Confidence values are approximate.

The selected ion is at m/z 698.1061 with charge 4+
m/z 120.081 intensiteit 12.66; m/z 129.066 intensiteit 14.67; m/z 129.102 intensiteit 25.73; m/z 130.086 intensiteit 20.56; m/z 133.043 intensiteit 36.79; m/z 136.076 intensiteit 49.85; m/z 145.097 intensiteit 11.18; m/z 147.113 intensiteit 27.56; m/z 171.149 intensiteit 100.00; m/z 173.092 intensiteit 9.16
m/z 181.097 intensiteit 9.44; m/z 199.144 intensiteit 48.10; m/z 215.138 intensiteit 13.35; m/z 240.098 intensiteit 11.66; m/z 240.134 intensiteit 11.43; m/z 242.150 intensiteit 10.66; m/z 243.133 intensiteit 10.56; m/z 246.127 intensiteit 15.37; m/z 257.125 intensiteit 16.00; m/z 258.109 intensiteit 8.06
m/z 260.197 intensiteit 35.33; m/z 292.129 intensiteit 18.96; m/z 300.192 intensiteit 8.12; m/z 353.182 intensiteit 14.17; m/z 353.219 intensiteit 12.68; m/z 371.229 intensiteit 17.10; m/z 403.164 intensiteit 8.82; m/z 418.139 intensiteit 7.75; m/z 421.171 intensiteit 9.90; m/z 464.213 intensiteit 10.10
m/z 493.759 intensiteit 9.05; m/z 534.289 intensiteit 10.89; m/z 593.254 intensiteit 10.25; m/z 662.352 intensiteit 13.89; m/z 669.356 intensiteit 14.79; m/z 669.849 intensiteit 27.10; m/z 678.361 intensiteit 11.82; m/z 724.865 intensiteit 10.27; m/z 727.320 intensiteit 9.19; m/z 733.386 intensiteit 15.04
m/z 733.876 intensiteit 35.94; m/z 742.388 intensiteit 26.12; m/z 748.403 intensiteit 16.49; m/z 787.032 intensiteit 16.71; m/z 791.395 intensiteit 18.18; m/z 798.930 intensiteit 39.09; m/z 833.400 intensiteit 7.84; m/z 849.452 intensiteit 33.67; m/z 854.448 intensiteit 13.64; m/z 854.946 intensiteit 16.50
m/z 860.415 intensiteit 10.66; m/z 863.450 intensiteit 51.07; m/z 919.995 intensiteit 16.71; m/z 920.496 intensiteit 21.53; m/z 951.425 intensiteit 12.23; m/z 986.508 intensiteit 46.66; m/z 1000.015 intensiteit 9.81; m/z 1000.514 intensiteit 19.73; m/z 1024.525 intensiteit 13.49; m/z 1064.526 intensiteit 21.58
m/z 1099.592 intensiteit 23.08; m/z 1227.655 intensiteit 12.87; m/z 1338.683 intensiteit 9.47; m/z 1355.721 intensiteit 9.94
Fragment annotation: 129.10 [y1-H2O] | 130.09 [y1-NH3] | 133.04 [imm. C(cam)] | 136.08 [imm. Y] | 145.10 [int(TA-CO)] | 147.11 [y1] | 171.15 [a2] | 173.09 [int(TA)] | 199.14 [b2] | 215.14 [int(IE-CO)] | 240.10 [int(QE-H2O)] | 242.15 [int(LQ)] | 243.13 [int(IE)] | 257.13 [int(QQ)] | 258.11 [int(QE)] | 260.20 [y2] | 292.13 [int(YQ)] | 300.19 [b3] | 353.22 [b4-H2O] | 371.23 [b4] | 403.16 [int(EC(cam)I)] | 418.14 [int(QEC(cam))] | 421.17 [int(YQE)] | 464.21 [int(TAYQ)] | 493.76 [y8 2+] | 534.29 [b5] | 662.35 [b6] | 669.36 [y11-H2O 2+] | 669.85 [y11-NH3 2+] | 678.36 [y11 2+] | 733.39 [y12-H2O 2+] | 733.88 [y12-NH3 2+] | 742.39 [y12 2+] | 748.40 [y6] | 791.40 [b7] | 798.93 [y13 2+] | 849.45 [y7] | 854.45 [y14-H2O 2+] | 854.95 [y14-NH3 2+] | 863.45 [y14 2+] | 920.00 [y15 2+] | 920.50 [y15 2+ M+1] | 951.43 [b8] | 986.51 [y8] | 1000.02 [y16 2+] | 1000.51 [y16 2+ M+1] | 1099.59 [y9] | 1227.66 [y10] | 1338.68 [y11-NH3] | 1355.72 [y11]
First choice: VVTAYQEC(cam)IELQQQIHTC(cam)TNILK (confident)
Calculated monoisotopic mass: 2788.3888 Da; Error: +2.3 ppm; Bonds covered: 18 of 22; Protein match: LOW QUALITY PROTEIN: baculoviral IAP repeat-containing protein 6-like (LOC113492500, A0A7E5VBV7); Position in protein: 1745-1767; Order not shown by the fragments: C18-I21

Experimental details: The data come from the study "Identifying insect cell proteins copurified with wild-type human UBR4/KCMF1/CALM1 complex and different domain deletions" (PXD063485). Taxonomy: Trichoplusia ni. Digestion protease: trypsin. Mass spectrometer: Orbitrap Exploris 480. Fragmentation method: HCD.